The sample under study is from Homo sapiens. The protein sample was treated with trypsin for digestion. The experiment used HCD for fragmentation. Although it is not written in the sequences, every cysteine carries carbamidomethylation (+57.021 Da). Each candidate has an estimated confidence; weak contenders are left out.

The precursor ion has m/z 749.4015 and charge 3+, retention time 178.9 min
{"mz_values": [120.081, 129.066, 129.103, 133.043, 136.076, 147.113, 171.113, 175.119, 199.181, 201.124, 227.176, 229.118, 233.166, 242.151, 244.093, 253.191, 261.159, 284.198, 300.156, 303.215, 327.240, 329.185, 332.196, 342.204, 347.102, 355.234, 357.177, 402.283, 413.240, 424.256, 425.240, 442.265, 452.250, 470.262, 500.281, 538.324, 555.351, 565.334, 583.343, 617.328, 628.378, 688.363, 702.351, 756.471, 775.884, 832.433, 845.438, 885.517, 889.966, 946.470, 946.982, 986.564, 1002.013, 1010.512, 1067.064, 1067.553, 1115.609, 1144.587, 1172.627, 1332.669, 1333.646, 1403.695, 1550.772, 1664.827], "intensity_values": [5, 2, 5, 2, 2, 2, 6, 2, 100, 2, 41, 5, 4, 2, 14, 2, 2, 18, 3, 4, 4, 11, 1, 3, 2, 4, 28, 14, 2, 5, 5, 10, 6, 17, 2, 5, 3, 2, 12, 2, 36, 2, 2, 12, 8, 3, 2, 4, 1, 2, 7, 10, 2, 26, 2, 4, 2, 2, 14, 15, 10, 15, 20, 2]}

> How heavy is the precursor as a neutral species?
2245.183 Da, where the mass equals 3 times (m/z − 1.00728).

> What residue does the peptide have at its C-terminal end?
Lysine (K)

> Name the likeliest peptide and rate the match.
#1 ILGADLIFACGETEKPEVRK	high

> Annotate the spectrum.
120.081 imm F; 129.066 int GA; 129.103 y1-H2O; 133.043 imm C(cam); 147.113 y1; 171.113 int LG; 199.181 a2; 201.124 int DL-CO; 227.176 b2; 229.118 int DL; 233.166 int IF-CO; 242.151 int LGA; 244.093 int GAD; 261.159 int IF; 284.198 b3; 300.156 int ADL; 303.215 y2; 327.240 a4; 332.196 int IFA; 342.204 int DLI; 347.102 int CGE; 355.234 b4; 357.177 int LGAD; 402.283 y3; 413.240 int ADLI; 442.265 a5; 452.250 b5-H2O; 470.262 b5; 555.351 a6; 565.334 b6-H2O; 583.343 b6; 628.378 y5; 702.351 y12++; 756.471 y6; 775.884 y13++; 832.433 y14++; 885.517 y7; 986.564 y8; 1010.512 y18++; 1067.064 y19++; 1115.609 y9; 1172.627 y10; 1332.669 y11; 1403.695 y12; 1550.772 y13

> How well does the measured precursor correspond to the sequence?
By calculation the m/z is 749.3998, which means an error of +2.2 ppm.

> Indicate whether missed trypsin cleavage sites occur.
The peptide has 1, after R19.

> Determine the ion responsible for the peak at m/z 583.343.
Peak m/z 583.343 -> b6: the first 6 residues (ILGADL), charge 1+.

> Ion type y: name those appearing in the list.
y1, y2, y3, y5, y6, y7, y8, y9, y10, y11, y12, y13, y14, y18 and y19.